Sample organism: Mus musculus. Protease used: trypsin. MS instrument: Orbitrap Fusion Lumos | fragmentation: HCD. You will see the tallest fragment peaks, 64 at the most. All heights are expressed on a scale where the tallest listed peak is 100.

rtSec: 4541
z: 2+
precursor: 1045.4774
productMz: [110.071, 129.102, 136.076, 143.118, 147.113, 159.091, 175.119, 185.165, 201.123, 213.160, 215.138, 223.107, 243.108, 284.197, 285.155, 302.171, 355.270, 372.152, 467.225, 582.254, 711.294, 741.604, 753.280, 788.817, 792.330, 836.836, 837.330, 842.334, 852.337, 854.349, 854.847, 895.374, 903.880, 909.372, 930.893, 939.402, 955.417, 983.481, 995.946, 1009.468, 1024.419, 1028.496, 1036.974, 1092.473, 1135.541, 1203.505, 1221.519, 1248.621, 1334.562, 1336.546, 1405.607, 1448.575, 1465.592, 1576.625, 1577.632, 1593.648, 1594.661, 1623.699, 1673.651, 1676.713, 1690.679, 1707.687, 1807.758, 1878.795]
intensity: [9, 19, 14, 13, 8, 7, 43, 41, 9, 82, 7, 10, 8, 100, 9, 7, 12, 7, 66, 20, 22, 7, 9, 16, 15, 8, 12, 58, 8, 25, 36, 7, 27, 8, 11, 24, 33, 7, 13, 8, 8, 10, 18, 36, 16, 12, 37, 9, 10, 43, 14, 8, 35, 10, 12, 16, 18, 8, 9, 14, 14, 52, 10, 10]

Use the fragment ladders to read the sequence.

The uncharged mass of the precursor at m/z 1045.4774 (2+) is 2088.940 Da.

Take water plus a proton (19.018) as the start and read the y series from the C-terminus:
y1 175.119: +156.101 = R
y3 467.225: +292.106 = a mass that would fit E + Y
y4 582.254: +115.029 = D
y5 711.294: +129.040 = E
y6 842.334: +131.040 = M
y7 955.417: +113.083 = L/I
y8 1092.473: +137.056 = H
y9 1221.519: +129.046 = E
y10 1336.546: +115.027 = possibly D
y11 1465.592: +129.046 = E
y12 1593.648: +128.056 = Q
y13 1707.687: +114.039 = N
MH+ minus the last y ion: 382.26 = a gap that this step does not resolve

b fragments, read from the N-terminus, starting with one proton (1.007):
b2 213.160: +212.153 = a mass that would fit L/I + V
b3 284.197: +71.037 = A
b 1135.541: +851.344 = a gap that this step does not resolve
b 1248.621: +113.080 = L/I

Given the precursor mass, the b ion at 284.197 and the y ion at 1707.687 break bonds that are 99.07 apart: V

Putting the steps together: [212.153 Da]AVNQE[115.027 Da]EHLMED[292.106 Da]R. This is not a full sequence. Each L may be isoleucine.

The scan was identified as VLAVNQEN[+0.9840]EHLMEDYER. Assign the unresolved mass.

212.153 = VL (calculated 212.152)
115.027 = N[+0.9840] (calculated 115.027)
292.106 = YE (calculated 292.106)
Total: 2088.942 Da calculated, 2088.940 Da from the precursor.

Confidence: firm
Annotated peaks:
175.119,y1
467.225,y3
582.254,y4
711.294,y5
842.334,y6
955.417,y7
1092.473,y8
1221.519,y9
1336.546,y10
1465.592,y11
1593.648,y12
1707.687,y13
854.349,y13^2
903.880,y14^2
939.402,y15^2
995.946,y16^2
213.160,b2
284.197,b3
1135.541,b10
1248.621,b11
1203.505,y9-18
1448.575,y11-17
1576.625,y12-17
788.817,y12-17^2
1690.679,y13-17
895.374,y14-17^2
930.893,y15-17^2
185.165,a2
243.108,int NQ
285.155,int AVN
372.152,int NQE
110.071,immonium H
136.076,immonium Y
854.847,y13^2 13C
1577.632,y12-17 13C
1594.661,y12 13C